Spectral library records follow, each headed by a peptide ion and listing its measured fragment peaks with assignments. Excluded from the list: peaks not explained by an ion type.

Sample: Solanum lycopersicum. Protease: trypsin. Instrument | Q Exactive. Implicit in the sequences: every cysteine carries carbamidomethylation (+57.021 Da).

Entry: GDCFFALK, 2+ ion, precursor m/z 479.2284
BEGIN PEAKS
(120.081,999) imm(F)
(129.102,553) y1-H2O
(130.086,300) y1-NH3
(133.043,646) imm(C(cam))
(145.060,235) a2
(147.113,535) y1
(173.056,226) b2
(219.112,88) FA internal
(260.197,320) y2
(280.111,237) CF-CO internal
(295.144,219) FF internal
(308.107,120) CF internal
(331.234,379) y3
(333.086,89) b3
(366.182,278) FFA internal
(455.176,324) CFF internal
(625.372,332) y5
(785.402,224) y6
END PEAKS
ID confidence: 0.99

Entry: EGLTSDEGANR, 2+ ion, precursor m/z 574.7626
BEGIN PEAKS
(112.087,33) imm(R-NH3)
(129.066,26) GA internal
(159.077,26) a2
(169.061,162) b2-H2O
(175.119,154) y1
(187.071,533) b2
(187.144,59) LT-CO internal
(215.139,40) LT internal
(258.109,34) EGA internal
(272.135,33) y2-NH3
(272.162,47) a3
(282.145,49) b3-H2O
(289.162,34) y2
(360.198,30) y3
(383.193,231) b4-H2O
(417.222,431) y4
(528.254,58) y5-H2O
(546.264,532) y5
(661.291,562) y6
(748.323,999) y7
(831.361,59) y8-H2O
(849.368,893) y8
(962.461,55) y9
(1019.485,56) y10
END PEAKS
ID confidence: 0.99

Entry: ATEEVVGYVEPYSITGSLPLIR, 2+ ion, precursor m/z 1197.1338
BEGIN PEAKS
(129.102,65) VG-CO internal
(136.076,22) imm(Y)
(157.097,138) VG internal
(173.092,52) b2
(175.119,97) y1
(229.118,23) EV internal
(231.098,25) TE internal
(259.093,106) EE internal
(284.123,82) b3-H2O
(320.162,55) VGY internal
(340.151,23) EEV-H2O internal
(358.161,89) EEV internal
(360.139,82) TEE internal
(403.186,24) a4
(413.167,43) b4-H2O
(419.228,21) VVGY internal
(431.177,274) b4
(459.208,67) TEEV internal
(498.340,218) y4
(502.254,93) a5
(512.234,110) b5-H2O
(530.246,268) b5
(611.307,57) b6-H2O
(611.426,42) y5
(629.315,72) b6
(668.329,51) b7-H2O
(686.335,54) b7
(755.484,84) y7
(831.393,75) b8-H2O
(849.397,113) b8
(856.526,139) y8
(930.459,39) b9-H2O
(969.612,68) y9
(1056.644,104) y10
(1219.713,42) y11
(1299.739,20) y12-NH3
(1316.759,999) y12
(1427.804,44) y13-H2O
(1445.798,565) y13
(1544.875,357) y14
(1707.928,179) y15
(1764.950,534) y16
(1864.034,202) y17
(1865.029,253) y17 13C
END PEAKS
ID confidence: 0.99

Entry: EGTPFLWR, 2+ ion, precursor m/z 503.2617
BEGIN PEAKS
(120.081,921) imm(F)
(159.077,56) a2
(169.061,188) b2-H2O
(175.119,409) y1
(187.071,108) b2
(217.134,337) PF-CO internal
(245.129,235) PF internal
(359.704,339) y5(2+)
(361.198,278) y2
(401.224,73) y6-H2O(2+)
(429.737,63) y7-H2O(2+)
(474.282,598) y3
(621.350,821) y4
(718.404,999) y5
END PEAKS
ID confidence: 0.99

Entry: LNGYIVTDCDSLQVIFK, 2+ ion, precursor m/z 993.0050
BEGIN PEAKS
(120.081,222) imm(F)
(129.102,210) y1-H2O
(130.087,191) y1-NH3
(136.076,530) imm(Y)
(147.113,237) y1
(201.123,163) VT internal
(213.162,151) IV internal
(221.092,162) GY internal
(228.135,173) b2
(285.155,491) b3
(294.183,174) y2
(335.135,208) NGY internal
(407.265,163) y3
(420.224,216) a4
(431.191,205) b4-NH3
(448.218,665) b4
(834.502,175) y7
(1325.653,999) y11
(1424.713,833) y12
(1537.808,206) y13
END PEAKS
ID confidence: 0.99